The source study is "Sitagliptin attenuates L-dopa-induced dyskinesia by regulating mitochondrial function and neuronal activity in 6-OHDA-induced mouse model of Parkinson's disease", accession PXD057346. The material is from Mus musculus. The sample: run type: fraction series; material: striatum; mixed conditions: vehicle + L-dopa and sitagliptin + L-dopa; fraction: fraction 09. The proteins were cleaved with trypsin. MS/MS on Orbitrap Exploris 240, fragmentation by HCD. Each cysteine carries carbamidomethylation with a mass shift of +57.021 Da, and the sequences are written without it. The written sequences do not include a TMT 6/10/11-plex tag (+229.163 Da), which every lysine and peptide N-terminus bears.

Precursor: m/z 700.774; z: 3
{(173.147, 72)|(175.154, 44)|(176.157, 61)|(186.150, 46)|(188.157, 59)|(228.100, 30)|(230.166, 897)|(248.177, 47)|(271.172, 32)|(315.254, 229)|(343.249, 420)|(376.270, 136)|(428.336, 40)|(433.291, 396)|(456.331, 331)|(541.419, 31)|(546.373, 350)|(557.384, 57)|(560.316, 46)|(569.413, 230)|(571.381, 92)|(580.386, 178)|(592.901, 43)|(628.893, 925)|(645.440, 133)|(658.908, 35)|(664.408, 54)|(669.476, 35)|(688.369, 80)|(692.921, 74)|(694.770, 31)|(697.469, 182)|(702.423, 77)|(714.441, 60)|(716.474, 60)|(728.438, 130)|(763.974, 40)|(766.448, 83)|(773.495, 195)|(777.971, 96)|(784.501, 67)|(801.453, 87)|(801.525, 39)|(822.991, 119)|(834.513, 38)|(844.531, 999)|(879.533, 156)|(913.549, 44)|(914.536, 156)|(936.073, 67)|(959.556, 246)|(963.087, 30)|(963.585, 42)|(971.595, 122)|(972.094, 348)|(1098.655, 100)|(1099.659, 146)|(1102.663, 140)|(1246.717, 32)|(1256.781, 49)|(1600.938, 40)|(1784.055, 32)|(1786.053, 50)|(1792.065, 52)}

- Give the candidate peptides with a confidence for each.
  1. ILLQSKN[+0.9840]AGAVIGK (prob. 99%)

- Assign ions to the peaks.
  844.531 y7, 628.893 b7++, 230.166 tag ion, 343.249 b1, 433.291 y2, 546.373 y3, 456.331 b2, 959.556 y8, 569.413 b3, 315.254 a1, 773.495 y6, 697.469 b4, 879.533 y13++, 376.270 y1, 645.440 y4, 728.438 b10++, 822.991 y12++, 777.971 b11++, 571.381 b6++, 766.448 y11++, 688.369 int QSKN[+0.9840], 702.423 y10++, 692.921 b9++, 784.501 b5, 716.474 y5, 664.408 b8++, 1256.781 b7, 560.316 int SKN[+0.9840], 428.336 a2, 834.513 b12++, 658.908 y9++, 669.476 a4, 541.419 a3, 694.770 p-H2O+++

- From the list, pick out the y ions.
  y1, y2, y3, y4, y5, y6, y7, y8, y9, y10, y11, y12 and y13.

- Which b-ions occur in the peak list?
  b1, b2, b3, b4, b5, b6, b7, b8, b9, b10, b11 and b12.

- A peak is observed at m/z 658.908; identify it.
  At m/z 658.908 the ion is y9++, which denotes the last 9 residues (KNAGAVIGK), charge 2+.